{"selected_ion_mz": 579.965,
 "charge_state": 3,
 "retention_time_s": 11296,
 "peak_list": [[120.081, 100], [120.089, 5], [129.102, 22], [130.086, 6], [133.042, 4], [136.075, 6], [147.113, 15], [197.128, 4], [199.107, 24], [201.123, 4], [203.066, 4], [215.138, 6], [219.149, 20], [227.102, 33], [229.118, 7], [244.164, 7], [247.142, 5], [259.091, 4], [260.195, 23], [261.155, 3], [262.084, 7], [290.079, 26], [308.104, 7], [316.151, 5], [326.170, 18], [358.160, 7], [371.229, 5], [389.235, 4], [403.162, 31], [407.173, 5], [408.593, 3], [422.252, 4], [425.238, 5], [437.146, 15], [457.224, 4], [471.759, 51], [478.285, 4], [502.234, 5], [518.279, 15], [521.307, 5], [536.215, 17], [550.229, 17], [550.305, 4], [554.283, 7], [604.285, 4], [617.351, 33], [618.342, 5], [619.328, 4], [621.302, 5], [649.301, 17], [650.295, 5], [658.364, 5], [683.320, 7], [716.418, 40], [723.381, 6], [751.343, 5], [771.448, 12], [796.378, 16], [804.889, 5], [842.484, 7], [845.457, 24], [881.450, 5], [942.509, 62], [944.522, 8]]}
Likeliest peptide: VFC[Carbamidomethyl]ELFPEVVEEIK
Chance of being right: 0.99
Modifications: carbamidomethylation on C3; Elemental formula: C81H124N16O24S; Share of listed intensity explained: 84%; Protein match: Ubiquitin-conjugating enzyme E2 J2 (UBE2J2, Q8N2K1); Location: 155-168; Species: Homo sapiens; Residues whose order the peaks leave open: V1-F2
Peak assignments: y1 147.113, y2 260.195, y3 389.235, y4 518.279, y5 617.351, y6 716.418, y7 845.457, y8 942.509, y8++ 471.759, b2 247.142, b3 407.173, b4 536.215, b5 649.301, b6 796.378, y1-H2O 129.102, y1-NH3 130.086, y3-H2O 371.229, a2 219.149, a5 621.302, internal PE-CO 199.107, internal EV-CO 201.123, internal PE 227.102, internal EV 229.118, internal EE 259.091, internal C[Carbamidomethyl]E-CO 262.084, internal C[Carbamidomethyl]E 290.079, internal FC[Carbamidomethyl] 308.104, internal PEV 326.170, internal VEE 358.160, internal C[Carbamidomethyl]EL 403.162, internal PEVV 425.238, internal FC[Carbamidomethyl]E 437.146, internal EVVE 457.224, internal FC[Carbamidomethyl]EL 550.229, internal PEVVE 554.283, internal PEVVEE 683.320, F immonium 120.081, C(cam) immonium 133.042

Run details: This one is from Homo sapiens. Sample conditions: strain: K562; treatment: none (nuclear proteome); extract: nuclear extract, FASP digest; method: label-free, SAX fractionation; fraction: SAX pH 3. The sample was digested using trypsin. Dissociation method: HCD.